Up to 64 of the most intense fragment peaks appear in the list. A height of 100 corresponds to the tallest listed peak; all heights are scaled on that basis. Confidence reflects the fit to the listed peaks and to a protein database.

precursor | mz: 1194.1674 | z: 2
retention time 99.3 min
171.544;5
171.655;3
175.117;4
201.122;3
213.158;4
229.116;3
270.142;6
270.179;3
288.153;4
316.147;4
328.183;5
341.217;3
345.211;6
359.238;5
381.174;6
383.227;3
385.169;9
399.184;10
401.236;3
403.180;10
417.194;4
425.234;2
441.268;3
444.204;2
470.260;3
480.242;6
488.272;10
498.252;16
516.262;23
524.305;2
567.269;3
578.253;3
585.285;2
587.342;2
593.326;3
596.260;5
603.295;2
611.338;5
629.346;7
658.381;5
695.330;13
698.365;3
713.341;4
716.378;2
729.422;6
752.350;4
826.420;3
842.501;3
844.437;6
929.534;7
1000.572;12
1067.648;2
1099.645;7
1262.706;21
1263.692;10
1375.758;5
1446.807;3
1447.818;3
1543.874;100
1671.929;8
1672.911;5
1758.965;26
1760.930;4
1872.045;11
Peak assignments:
mz,ion
175.117,y1 +R
359.238,y3 +AL
587.342,y5 +VE
658.381,y6 +A
729.422,y7 +A
842.501,y8 +L
929.534,y9 +S
1000.572,y10 +A
1099.645,y11 +V
1262.706,y12 +Y
1446.807,y14 +AI
1543.874,y15 +P
1671.929,y16 +Q
1758.965,y17 +S
1872.045,y18 +I
229.116,b2 +LD
316.147,b3 +S
417.194,b4 +T
516.262,b5 +V
629.346,b6 +I
716.378,b7 +S
844.437,b8 +Q
399.184,b4-H2O
498.252,b5-H2O
611.338,b6-H2O
698.365,b7-H2O
826.420,b8-H2O
201.122,a2
288.153,a3
213.158,int VI
401.236,int STVI
403.180,int DSTV
1447.818,y14 iso1
Likeliest peptide: LDSTVISQPAIYVASLAAVEALR - confident
Chemical formula: C107H179N27O34; Precursor error: +4.0 ppm; Explained intensity: 70%; Bonds covered: 18 of 22; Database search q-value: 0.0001

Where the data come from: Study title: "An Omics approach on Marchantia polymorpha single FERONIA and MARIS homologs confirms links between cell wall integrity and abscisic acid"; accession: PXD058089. The sample was taken from Marchantia polymorpha. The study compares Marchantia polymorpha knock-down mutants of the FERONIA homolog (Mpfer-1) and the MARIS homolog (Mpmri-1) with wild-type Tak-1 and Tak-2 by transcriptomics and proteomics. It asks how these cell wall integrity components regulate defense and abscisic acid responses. Digestion protease: trypsin. Peptides were fragmented with HCD and the spectra were recorded on Q Exactive Plus.